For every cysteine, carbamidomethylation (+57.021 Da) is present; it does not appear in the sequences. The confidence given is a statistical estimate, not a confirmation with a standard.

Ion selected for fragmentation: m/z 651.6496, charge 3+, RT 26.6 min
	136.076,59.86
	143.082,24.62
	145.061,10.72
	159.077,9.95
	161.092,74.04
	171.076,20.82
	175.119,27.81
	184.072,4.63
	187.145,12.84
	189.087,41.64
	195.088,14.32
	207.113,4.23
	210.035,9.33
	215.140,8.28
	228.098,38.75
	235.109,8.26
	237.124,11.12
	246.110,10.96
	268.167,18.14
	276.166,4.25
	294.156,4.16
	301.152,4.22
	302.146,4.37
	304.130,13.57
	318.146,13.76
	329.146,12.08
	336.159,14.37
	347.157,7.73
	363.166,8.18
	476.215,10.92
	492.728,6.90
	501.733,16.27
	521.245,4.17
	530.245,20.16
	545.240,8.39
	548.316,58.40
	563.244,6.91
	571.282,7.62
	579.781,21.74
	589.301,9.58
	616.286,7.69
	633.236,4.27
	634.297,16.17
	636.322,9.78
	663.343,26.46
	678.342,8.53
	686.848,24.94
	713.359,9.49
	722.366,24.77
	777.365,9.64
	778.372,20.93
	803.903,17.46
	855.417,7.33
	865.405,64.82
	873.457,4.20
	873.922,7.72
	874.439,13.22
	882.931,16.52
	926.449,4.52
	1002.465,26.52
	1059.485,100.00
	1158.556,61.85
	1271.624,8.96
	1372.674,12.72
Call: TSGTYATIVGHSDDGSKTR
Estimated confidence: 99%
Other possibilities: none
Modified residues: none
Elemental formula: C80H129N25O32
Calculated monoisotopic mass: 1951.9235 Da
Explained intensity: 82%
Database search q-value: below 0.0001
Protein match: 60S ribosomal protein L8, putative (BN1205_045200, B9PU56)
Taxon: Toxoplasma gondii
Neutral mass: 1951.927 Da
Residues the ladder does not order: G15-K17
Peak assignments:
Y immonium: 136.076
internal SG: 145.061
internal GT: 159.077
a2: 161.092
b2-H2O: 171.076
y1: 175.119
internal TI-CO: 187.145
b2: 189.087
internal GH: 195.088
internal YA-CO: 207.113
internal TI: 215.140
b3-H2O: 228.098
internal YA: 235.109
b3: 246.110
y2: 276.166
internal VGH: 294.156
internal TYA-H2O: 318.146
b4-H2O: 329.146
internal TYA: 336.159
b4: 347.157
y9-H2O++: 492.728
y9++: 501.733
y10-H2O++: 521.245
y10++: 530.245
y5: 548.316
b6-H2O: 563.244
y11++: 579.781
y12++: 636.322
y6: 663.343
y13-NH3++: 678.342
y13++: 686.848
y14-H2O++: 713.359
y14++: 722.366
y7: 778.372
y15++: 803.903
y8: 865.405
y17-H2O++: 873.922
y17++: 882.931
y18++: 926.449
y9: 1002.465
y10: 1059.485
y11: 1158.556
y13: 1372.674

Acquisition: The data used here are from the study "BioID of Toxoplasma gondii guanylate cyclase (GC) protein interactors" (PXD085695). Sample source (organism): Toxoplasma gondii RH. Sample details: strain: RH; material: tachyzoites (purified from human foreskin fibroblasts); treatment: biotin 160 µM; time: 18 h; medium: D10 medium on human foreskin fibroblasts; extract: streptavidin pull-down of biotinylated proteins, on-bead trypsin digest. Enzymatic digestion was performed using trypsin. Mass spectrometer used: Q Exactive.